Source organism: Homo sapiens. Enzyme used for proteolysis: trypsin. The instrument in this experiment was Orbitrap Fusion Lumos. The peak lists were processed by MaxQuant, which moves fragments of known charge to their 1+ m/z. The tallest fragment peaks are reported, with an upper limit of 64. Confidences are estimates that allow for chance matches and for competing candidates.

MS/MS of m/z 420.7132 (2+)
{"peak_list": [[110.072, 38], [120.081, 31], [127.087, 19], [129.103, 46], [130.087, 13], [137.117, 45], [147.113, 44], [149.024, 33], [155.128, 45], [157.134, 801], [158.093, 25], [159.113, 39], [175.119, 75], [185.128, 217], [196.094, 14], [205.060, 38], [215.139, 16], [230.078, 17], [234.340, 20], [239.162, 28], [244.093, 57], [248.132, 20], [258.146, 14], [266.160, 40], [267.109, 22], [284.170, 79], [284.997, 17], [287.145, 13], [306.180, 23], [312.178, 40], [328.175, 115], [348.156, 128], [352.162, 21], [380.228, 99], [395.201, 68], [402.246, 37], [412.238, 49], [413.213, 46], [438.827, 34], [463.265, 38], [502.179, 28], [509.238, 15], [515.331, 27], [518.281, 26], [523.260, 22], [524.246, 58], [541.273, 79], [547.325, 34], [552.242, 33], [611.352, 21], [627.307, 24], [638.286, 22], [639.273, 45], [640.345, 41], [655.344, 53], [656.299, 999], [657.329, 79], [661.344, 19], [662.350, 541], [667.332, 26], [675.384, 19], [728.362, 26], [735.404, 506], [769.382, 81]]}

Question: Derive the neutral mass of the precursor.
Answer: Evaluating 2 × (m/z − 1.00728) gives 839.412 Da.

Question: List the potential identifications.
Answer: AIDQEEK[Label:13C(6)15N(2)], near certain

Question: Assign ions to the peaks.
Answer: 137.117 y1-H2O, 155.128 y1, 157.134 a2, 185.128 b2, 244.093 internal DQ, 266.160 y2-H2O, 284.170 y2, 395.201 y3-H2O, 413.213 y3, 502.179 internal DQEE, 523.260 y4-H2O, 524.246 y4-NH3, 541.273 y4, 638.286 y5-H2O, 639.273 y5-NH3, 656.299 y5, 769.382 y6

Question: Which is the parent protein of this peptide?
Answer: Lysophosphatidylcholine acyltransferase 1 (LPCAT1, Q8NF37), residues 462 to 468.

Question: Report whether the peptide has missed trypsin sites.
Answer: No site was missed.